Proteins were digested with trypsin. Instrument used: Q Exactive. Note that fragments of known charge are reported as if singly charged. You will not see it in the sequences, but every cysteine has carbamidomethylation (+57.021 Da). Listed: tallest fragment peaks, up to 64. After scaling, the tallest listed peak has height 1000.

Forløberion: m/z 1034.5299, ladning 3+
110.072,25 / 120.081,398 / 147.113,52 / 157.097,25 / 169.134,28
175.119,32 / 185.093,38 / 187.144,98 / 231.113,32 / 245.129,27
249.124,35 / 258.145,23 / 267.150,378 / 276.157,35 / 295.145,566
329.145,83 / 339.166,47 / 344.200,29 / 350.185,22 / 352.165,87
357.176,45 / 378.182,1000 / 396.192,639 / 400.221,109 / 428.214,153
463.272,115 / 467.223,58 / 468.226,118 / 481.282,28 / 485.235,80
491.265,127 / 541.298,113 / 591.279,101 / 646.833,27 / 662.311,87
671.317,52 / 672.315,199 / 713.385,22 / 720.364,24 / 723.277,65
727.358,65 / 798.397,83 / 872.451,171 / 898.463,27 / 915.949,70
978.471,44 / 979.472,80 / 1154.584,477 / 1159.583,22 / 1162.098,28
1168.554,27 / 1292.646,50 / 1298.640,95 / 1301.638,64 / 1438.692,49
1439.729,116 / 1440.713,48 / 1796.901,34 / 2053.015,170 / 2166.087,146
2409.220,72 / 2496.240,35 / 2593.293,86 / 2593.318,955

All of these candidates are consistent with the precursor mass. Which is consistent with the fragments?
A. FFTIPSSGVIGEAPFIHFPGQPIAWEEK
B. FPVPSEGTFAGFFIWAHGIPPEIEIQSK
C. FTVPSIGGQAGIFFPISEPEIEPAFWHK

The answer is A, FFTIPSSGVIGEAPFIHFPGQPIAWEEK.

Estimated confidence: almost certain
Peak identities: 147.113 -> y1; 276.157 -> y2; 591.279 -> y4; 662.311 -> y5; 872.451 -> y7; 1154.584 -> y10; 1301.638 -> y11; 1438.692 -> y12; 898.463 -> y15^2; 2053.015 -> y18; 2166.087 -> y19; 2409.220 -> y22; 2496.240 -> y23; 2593.318 -> y24; 295.145 -> b2; 396.192 -> b3; 258.145 -> y2-18; 428.214 -> y7-17^2; 378.182 -> b3-18; 491.265 -> b4-18; 267.150 -> a2; 157.097 -> GV internal; 185.093 -> PS internal; 231.113 -> FT-18 internal; 245.129 -> PF internal; 249.124 -> FT internal; 329.145 -> PSSG internal; 541.298 -> PSSGVI internal; 110.072 -> immonium H; 120.081 -> immonium F